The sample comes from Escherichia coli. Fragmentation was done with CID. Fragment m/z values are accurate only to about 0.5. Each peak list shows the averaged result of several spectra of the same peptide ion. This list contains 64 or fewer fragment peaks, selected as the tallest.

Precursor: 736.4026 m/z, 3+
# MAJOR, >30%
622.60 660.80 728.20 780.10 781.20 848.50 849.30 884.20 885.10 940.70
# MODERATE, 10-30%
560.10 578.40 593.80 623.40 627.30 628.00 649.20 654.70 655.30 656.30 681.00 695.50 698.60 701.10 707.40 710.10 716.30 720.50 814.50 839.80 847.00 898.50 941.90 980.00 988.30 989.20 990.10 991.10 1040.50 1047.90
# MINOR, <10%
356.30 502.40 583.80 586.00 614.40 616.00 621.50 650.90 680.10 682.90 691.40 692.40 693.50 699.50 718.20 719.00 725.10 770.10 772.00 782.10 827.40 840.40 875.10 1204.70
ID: IDVLAHSLNQLRPELFEGR, probability 0.99
PTMs: none
Elemental formula: C98H159N29O29
Matched intensity: 42%
Protein match: HTH-type transcriptional regulator MlrA (mlrA, P33358)
Location: 192-210
Species: Escherichia coli
Labelled peaks: y8++ at 502.40, y10++ +QL at 622.60, y11++ +N at 680.10, y13++ +SL at 780.10, y14++ +H at 848.50, y15++ +A at 884.20, y16++ +L at 940.70, y17++ +V at 990.10, y17+++ at 660.80, y18++ +D at 1047.90, b6 at 649.20, b11 at 1204.70, b12++ +R at 681.00, y15-H2O++ at 875.10, b13-H2O++ at 720.50